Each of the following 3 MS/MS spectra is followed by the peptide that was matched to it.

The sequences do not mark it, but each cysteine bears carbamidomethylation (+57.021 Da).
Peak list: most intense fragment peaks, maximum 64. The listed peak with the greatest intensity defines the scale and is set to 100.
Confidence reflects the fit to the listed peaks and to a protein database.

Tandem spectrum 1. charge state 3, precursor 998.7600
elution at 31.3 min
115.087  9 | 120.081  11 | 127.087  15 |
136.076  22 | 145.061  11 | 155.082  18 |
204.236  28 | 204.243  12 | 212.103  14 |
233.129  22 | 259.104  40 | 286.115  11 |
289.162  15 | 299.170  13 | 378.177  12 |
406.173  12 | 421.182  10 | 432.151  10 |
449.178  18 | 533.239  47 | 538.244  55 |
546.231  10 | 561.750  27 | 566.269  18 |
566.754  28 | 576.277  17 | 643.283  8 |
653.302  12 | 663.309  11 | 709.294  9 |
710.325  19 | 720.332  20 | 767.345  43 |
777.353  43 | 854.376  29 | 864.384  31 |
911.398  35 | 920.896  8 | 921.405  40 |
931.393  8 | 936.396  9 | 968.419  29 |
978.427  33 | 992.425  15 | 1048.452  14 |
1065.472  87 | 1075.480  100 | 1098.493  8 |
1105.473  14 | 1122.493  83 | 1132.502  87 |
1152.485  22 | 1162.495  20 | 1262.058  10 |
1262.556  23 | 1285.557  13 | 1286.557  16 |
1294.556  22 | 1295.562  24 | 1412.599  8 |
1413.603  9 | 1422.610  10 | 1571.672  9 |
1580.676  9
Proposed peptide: (ac)-SGNFGGSRNMGGPYGGGNYGPGGSGGSGGYGGR
Certainty: high, 90%
Bonds covered: 11 of 32; Source protein: Heterogeneous nuclear ribonucleoproteins A2/B1 (HNRNPA2B1, P22626); Position in protein: 318-350; Neutral mass: 2993.258 Da
What each peak is: y13 at 1065.472, y14 at 1122.493, y13++ at 533.239, y9 at 767.345, GGSG internal at 259.104, y11 at 911.398, y10 at 854.376, y12 at 968.419, y14++ at 561.750, imm. Y at 136.076, y8 at 710.325, y6 at 566.269, y15 isotope at 1286.557, y3 at 289.162, y13-NH3 at 1048.452, GGP internal at 212.103, y14-NH3 at 1105.473, y15 at 1285.557, y7 at 653.302, GGGN internal at 286.115, imm. F at 120.081, PYGGGN internal at 546.231, y15++ at 643.283

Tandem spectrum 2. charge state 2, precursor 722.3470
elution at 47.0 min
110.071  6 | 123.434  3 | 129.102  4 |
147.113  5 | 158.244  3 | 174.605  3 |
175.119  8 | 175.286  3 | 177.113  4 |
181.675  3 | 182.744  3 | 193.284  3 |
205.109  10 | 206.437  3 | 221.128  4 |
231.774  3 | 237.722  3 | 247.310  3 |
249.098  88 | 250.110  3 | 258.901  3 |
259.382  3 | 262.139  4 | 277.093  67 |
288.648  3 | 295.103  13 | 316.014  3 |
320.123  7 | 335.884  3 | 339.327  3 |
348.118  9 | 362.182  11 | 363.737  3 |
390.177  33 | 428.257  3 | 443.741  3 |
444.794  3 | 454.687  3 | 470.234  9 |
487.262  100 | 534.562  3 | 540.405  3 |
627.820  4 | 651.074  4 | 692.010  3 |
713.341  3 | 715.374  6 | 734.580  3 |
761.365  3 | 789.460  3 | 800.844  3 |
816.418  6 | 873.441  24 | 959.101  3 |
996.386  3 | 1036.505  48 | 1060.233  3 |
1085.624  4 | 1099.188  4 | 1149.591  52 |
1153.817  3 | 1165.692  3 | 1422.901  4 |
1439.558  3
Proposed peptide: (ac)-DHLYGTLDPNTR
Certainty: very high, 99%
Bonds covered: 7 of 11; Source protein: Cytoplasmic dynein 1 heavy chain 1 (DYNC1H1, Q14204); Position in protein: 2262-2273; Neutral mass: 1442.679 Da
What each peak is: y4 at 487.262, b2-H2O at 277.093, y10 at 1149.591, y9 at 1036.505, b3-H2O at 390.177, y8 at 873.441, b2 at 295.103, y4-NH3 at 470.234, y1 at 175.119, y6 at 715.374, imm. H at 110.071, y7 at 816.418, parent-H2O++ at 713.341

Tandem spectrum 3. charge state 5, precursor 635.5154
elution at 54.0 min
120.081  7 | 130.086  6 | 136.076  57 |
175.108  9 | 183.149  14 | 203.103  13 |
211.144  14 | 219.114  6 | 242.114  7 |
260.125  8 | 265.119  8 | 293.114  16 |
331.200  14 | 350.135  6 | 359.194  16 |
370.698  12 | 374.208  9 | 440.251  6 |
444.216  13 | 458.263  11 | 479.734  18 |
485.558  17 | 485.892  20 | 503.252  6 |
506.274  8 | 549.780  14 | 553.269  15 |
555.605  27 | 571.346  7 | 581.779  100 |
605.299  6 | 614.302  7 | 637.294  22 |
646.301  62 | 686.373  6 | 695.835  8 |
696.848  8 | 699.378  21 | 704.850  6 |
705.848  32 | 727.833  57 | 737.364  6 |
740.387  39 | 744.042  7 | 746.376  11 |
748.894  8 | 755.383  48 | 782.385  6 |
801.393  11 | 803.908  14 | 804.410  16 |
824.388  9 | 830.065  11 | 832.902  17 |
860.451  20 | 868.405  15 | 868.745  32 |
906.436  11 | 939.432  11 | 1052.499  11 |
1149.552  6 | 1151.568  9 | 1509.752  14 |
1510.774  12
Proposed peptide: TTGVVLDSGDGVTHAVPIYEGFAM(ox)PHSIMR
Certainty: very high, 99%
Bonds covered: 17 of 29; Neutral mass: 3172.541 Da
What each peak is: y10++ at 581.779, y11++ at 646.301, imm. Y at 136.076, y12++ at 727.833, b16++ at 755.383, y6 at 740.387, b15++ at 705.848, y24+++ isotope at 868.745, y14+++ at 555.605, y11-H2O++ at 637.294, b18++ at 860.451, y12+++ isotope at 485.892, y8++ at 479.734, y12+++ at 485.558, y14++ at 832.902, b4 at 359.194, b17++ isotope at 804.410, YE internal at 293.114, y24+++ at 868.405, y9++ at 553.269, PI-CO internal at 183.149, PI internal at 211.144, b17++ at 803.908, y10-CH4SO++ at 549.780, b16 at 1509.752, a4 at 331.200, y7++ at 444.216, b2 at 203.103, y6++ at 370.698, y23+++ at 830.065, b5 at 458.263, b16-H2O++ at 746.376, a2 at 175.108, PIY internal at 374.208, y14-NH3++ at 824.388, b15-H2O++ at 696.848, y4 at 506.274, y12-CH4SO++ at 695.835, YE-CO internal at 265.119, b3 at 260.125, b6 at 571.346, y11-CH4SO++ at 614.302, b3-H2O at 242.114, imm. F at 120.081, PIYE internal at 503.252, b7 at 686.373, b5-H2O at 440.251, FA internal at 219.114, YEG internal at 350.135

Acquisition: The sample comes from Homo sapiens. The proteins underwent trypsin digestion. Acquired with HCD fragmentation.